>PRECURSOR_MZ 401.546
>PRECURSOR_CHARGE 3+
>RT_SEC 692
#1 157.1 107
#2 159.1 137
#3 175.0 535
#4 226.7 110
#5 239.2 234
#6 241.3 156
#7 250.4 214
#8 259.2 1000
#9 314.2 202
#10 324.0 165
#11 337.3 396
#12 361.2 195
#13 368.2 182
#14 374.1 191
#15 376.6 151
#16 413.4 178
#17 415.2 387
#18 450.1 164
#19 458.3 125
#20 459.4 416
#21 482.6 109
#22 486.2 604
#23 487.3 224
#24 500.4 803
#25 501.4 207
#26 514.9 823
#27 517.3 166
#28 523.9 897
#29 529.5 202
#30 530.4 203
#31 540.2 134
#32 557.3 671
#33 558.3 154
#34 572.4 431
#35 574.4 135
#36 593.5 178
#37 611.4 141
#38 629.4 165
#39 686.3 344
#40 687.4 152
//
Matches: {"REEAAESVRR": "firm"}
Elemental formula: C47H83N19O18
Matched intensity: 57%
Bonds covered: 7 of 9
Order not shown by the fragments: S7-R9
Ion assignments:
y1+: 175.0
y4+: 517.3
y4++: 259.2
y5++: 324.0
y8++: 459.4
y9++: 523.9
b3+: 415.2
b4+: 486.2
b5+: 557.3
b6+: 686.3
b9++: 514.9
y1-H2O+: 157.1
y2-NH3+: 314.2
b4+ M+1: 487.3
b5+ M+1: 558.3
b6+ M+1: 687.4

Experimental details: Protease for the digest: trypsin. Fragment m/z values are accurate only to about 0.5.